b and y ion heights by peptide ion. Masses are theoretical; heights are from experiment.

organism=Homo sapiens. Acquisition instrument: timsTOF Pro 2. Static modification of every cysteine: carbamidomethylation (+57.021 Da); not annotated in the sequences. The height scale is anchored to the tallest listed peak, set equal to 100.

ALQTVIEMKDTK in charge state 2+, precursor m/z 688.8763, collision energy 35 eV
414.235:54 (b_4+)
513.303:48 (b_5+)
626.387:100 (b_6+)
751.365:75 (y_6+)
755.430:30 (b_7+)
864.450:48 (y_7+)
886.470:46 (b_8+)
1230.640:16 (b_11+)

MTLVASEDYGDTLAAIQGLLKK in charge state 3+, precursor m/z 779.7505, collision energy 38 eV
233.095:44 (b_2+)
346.180:100 (b_3+)
388.292:23 (y_3+)
400.274:26 (y_7++)
445.248:50 (b_4+)
471.311:37 (y_9++)
501.376:16 (y_4+)
516.285:6 (b_5+)
558.397:48 (y_5+)
578.377:27 (y_11++)
603.317:37 (b_6+)
664.401:34 (y_13++)
686.456:15 (y_6+)
745.932:27 (y_14++)
799.540:53 (y_7+)
803.446:26 (y_15++)
867.967:45 (y_16++)
870.577:37 (y_8+)
911.483:85 (y_17++)
941.614:50 (y_9+)
947.002:97 (y_18++)
996.536:84 (y_19++)
1053.078:55 (y_20++)
1054.698:7 (y_10+)
1103.602:35 (y_21++)
1155.746:25 (y_11+)
1182.498:16 (b_11+)
1270.773:3 (y_12+)
1283.546:23 (b_12+)
1327.794:26 (y_13+)
1396.630:7 (b_13+)
1490.858:19 (y_14+)
1605.885:12 (y_15+)

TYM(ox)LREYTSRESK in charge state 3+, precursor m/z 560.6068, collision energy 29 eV
265.118:33 (b_2+)
435.719:29 (y_7++)
578.291:42 (y_9++)
606.321:89 (y_5+)
634.833:16 (y_10++)
659.316:63 (b_10++)
707.368:37 (y_6+)
708.351:100 (y_11++)
723.838:38 (b_11++)
767.354:33 (b_12++)
789.883:42 (y_12++)
810.381:34 (b_6+)
870.432:34 (y_7+)
999.474:9 (y_8+)

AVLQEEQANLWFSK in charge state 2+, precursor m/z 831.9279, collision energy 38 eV
284.197:31 (b_3+)
381.213:54 (y_3+)
412.255:29 (b_4+)
541.298:56 (b_5+)
567.293:62 (y_4+)
670.341:50 (b_6+)
680.377:46 (y_5+)
794.420:34 (y_6+)
798.399:50 (b_7+)
865.457:35 (y_7+)
869.436:38 (b_8+)
983.479:46 (b_9+)
993.515:20 (y_8+)
1096.563:75 (b_10+)
1122.558:100 (y_9+)
1251.600:39 (y_10+)
1282.643:14 (b_11+)
1379.659:26 (y_11+)
1492.743:52 (y_12+)

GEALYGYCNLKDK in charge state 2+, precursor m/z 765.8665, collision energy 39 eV
258.108:48 (b_3+)
262.140:27 (y_2+)
371.193:100 (b_4+)
390.235:33 (y_3+)
503.319:38 (y_4+)
534.256:27 (b_5+)
591.277:45 (b_6+)
617.362:29 (y_5+)
754.341:22 (b_7+)
777.392:25 (y_6+)
940.456:28 (y_7+)
997.477:52 (y_8+)
1160.541:41 (y_9+)
1269.593:17 (b_11+)
1273.625:13 (y_10+)
1344.662:18 (y_11+)
1384.620:7 (b_12+)

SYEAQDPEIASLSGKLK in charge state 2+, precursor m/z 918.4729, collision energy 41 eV
260.197:100 (y_2+)
380.145:70 (b_3+)
445.313:98 (y_4+)
451.182:41 (b_4+)
532.345:84 (y_5+)
579.241:58 (b_5+)
694.268:95 (b_6+)
732.461:61 (y_7+)
803.499:71 (y_8+)
920.363:78 (b_8+)
1033.447:46 (b_9+)
1142.678:71 (y_11+)
1257.705:37 (y_12+)
1385.763:49 (y_13+)

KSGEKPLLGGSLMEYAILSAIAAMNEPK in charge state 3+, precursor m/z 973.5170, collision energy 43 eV
487.251:60 (y_4+)
618.292:51 (y_5+)
649.860:73 (b_13++)
689.329:49 (y_6+)
714.382:76 (b_14++)
760.366:89 (y_7+)
795.913:77 (b_15++)
831.432:60 (b_16++)
853.514:68 (b_8+)
873.450:77 (y_8+)
887.974:65 (b_17++)
910.536:51 (b_9+)
944.487:74 (y_9+)
944.516:77 (b_18++)
967.557:90 (b_10+)
976.497:15 (y_18++)
988.032:68 (b_19++)
1023.551:57 (b_20++)
1031.519:82 (y_10+)
1033.518:47 (y_20++)
1080.093:91 (b_21++)
1115.611:64 (b_22++)
1144.603:55 (y_11+)
1146.603:64 (y_22++)
1151.130:56 (b_23++)
1167.673:49 (b_12+)
1216.650:58 (b_24++)
1257.687:47 (y_12+)
1328.724:94 (y_13+)
1338.193:100 (b_26++)
1491.788:30 (y_14+)

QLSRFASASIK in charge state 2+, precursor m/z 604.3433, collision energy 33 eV
260.197:73 (y_2+)
347.229:100 (y_3+)
485.283:80 (b_4+)
505.298:46 (y_5+)
632.352:8 (b_5+)
703.389:42 (b_6+)
723.404:33 (y_7+)
861.458:33 (b_8+)
948.490:75 (b_9+)
966.537:46 (y_9+)
1061.574:64 (b_10+)

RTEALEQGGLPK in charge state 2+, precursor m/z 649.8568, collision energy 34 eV
244.166:65 (y_2+)
357.250:88 (y_3+)
387.199:90 (b_3+)
414.271:80 (y_4+)
458.236:42 (b_4+)
471.293:63 (y_5+)
571.320:65 (b_5+)
700.362:82 (b_6+)
728.394:51 (y_7+)
828.421:52 (b_7+)
841.478:29 (y_8+)
885.442:65 (b_8+)
912.515:53 (y_9+)
942.464:95 (b_9+)
1055.548:100 (b_10+)
1142.605:48 (y_11+)
1152.601:37 (b_11+)